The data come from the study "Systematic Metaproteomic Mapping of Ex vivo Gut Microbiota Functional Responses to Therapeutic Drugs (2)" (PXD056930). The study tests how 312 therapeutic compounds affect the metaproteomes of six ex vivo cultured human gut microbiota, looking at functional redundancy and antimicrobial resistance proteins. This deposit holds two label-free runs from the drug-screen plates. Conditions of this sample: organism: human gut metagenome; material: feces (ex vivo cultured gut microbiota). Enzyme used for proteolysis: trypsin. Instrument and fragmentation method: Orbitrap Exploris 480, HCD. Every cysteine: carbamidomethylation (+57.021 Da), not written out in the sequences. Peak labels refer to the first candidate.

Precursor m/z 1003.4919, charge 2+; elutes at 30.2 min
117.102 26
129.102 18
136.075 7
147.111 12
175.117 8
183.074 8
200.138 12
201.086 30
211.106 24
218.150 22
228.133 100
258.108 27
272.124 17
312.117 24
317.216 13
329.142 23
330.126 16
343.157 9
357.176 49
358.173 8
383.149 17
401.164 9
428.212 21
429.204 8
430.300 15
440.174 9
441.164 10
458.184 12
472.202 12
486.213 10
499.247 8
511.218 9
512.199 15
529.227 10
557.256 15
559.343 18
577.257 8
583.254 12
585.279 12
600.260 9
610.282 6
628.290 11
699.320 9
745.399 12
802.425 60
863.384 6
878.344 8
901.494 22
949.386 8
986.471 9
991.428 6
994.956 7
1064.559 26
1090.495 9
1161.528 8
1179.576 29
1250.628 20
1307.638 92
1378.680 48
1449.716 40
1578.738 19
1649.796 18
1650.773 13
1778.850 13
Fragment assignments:
y1-H2O	129.10
immonium Y	136.08
y1	147.11
int(EA-H2O)	183.07
a2	200.14
int(EA)	201.09
b2-NH3	211.11
y2	218.15
b2	228.13
int(QE)	258.11
int(AEA)	272.12
int(EAE-H2O)	312.12
y3	317.22
int(QEA)	329.14
int(EAE)	330.13
int(AEAA)	343.16
b3	357.18
int(EAEA)	401.16
b4	428.21
y4	430.30
int(QEAE)	458.18
b5	557.26
y5	559.34
b6-H2O	610.28
b6	628.29
b7	699.32
y7	745.40
y8	802.43
y9	901.49
y10	1064.56
y11	1179.58
y12	1250.63
y13	1307.64
y14	1378.68
y15	1449.72
y17	1649.80
y18	1778.85
Proposed sequence: VQEAEAAGADYVGGEELVAK - very high
Mods: none | Chemical formula: C86H136N22O33 | Calculated mass: 2004.9640 Da | Mass error: +2.6 ppm | Intensity explained: 76% | Backbone bonds with an ion: 17 of 19 | Order not shown by the fragments: V1-Q2, G14-E15